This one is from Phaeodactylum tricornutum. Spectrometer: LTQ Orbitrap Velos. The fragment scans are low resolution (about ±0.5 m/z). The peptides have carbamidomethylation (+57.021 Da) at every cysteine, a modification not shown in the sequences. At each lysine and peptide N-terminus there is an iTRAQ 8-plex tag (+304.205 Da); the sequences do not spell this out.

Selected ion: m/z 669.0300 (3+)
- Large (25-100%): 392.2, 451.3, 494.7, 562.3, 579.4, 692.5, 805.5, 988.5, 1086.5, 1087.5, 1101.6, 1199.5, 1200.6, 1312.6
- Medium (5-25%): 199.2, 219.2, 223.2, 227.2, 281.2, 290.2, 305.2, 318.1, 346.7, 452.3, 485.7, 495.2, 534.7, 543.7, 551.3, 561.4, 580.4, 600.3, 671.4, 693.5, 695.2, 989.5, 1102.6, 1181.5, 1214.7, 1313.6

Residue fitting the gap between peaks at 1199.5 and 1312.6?
Observed 113.1, residue mass 113.1, matched to leucine or isoleucine (L/I).

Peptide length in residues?
Number of residues: 11.

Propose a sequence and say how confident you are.
1. M[+15.9949]QLLDVYP[+15.9949]EEK, very high

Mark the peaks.
- 451.3: y1
- 562.3: b2-H2O or y2-H2O
- 600.3: y7²⁺
- 692.5: y3-NH3
- 1199.5: y7
- 1200.6: y7 isotope
- 1312.6: y8
- 1313.6: y8 isotope

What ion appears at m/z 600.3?
That's y7²⁺ at m/z 600.3, in other words the last 7 residues (DVYPEEK), charge 2+.

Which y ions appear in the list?
y1, y7 and y8.